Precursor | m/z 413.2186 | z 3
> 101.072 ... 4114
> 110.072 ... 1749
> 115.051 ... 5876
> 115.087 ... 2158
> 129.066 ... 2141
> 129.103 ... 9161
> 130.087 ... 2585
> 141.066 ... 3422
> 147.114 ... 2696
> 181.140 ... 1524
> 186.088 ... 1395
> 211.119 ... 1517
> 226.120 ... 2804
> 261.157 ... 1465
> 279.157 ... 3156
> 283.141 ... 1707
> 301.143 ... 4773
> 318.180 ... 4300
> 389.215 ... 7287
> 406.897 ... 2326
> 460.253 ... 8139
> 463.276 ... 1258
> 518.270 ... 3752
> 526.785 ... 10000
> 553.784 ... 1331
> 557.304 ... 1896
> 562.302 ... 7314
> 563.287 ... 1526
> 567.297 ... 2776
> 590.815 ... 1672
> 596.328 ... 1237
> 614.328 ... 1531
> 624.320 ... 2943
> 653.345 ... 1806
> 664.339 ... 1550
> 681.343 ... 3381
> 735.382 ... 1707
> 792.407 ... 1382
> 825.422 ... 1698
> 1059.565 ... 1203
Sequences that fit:
  GGAARPNGPAAGNK [99%]
Molecular formula: C50H84N20O17 | Calculated monoisotopic mass: 1236.6323 Da | Matched intensity: 73% | Backbone bonds with an ion: 11 of 13 | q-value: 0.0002 | Protein's organism: Homo sapiens | Order not shown by the fragments: A4-R5, P6-N7
Matched peaks: 526.785: y11^2+, 129.103: y1-18, 460.253: y5, 562.302: y12^2+, 389.215: y4, 115.051: b2, 318.180: y3, 101.072: internal GA-28, 518.270: y11-17^2+, 681.343: b8, 279.157: y6^2+, 624.320: b7, 226.120: internal GPA, 147.114: y1, 130.087: y1-17, 129.066: internal GA, 557.304: y6, 825.422: y9, 590.815: y13^2+, 614.328: y7, 261.157: y2, 186.088: b3, 596.328: a7

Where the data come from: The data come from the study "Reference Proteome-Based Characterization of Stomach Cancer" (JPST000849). The sample was taken from Homo sapiens. Conditions of this sample: strain: MKN-74; material: cells; health: stomach cancer; fraction: fraction 7. Proteins were subjected to digestion with trypsin. Measured on Q Exactive (HCD).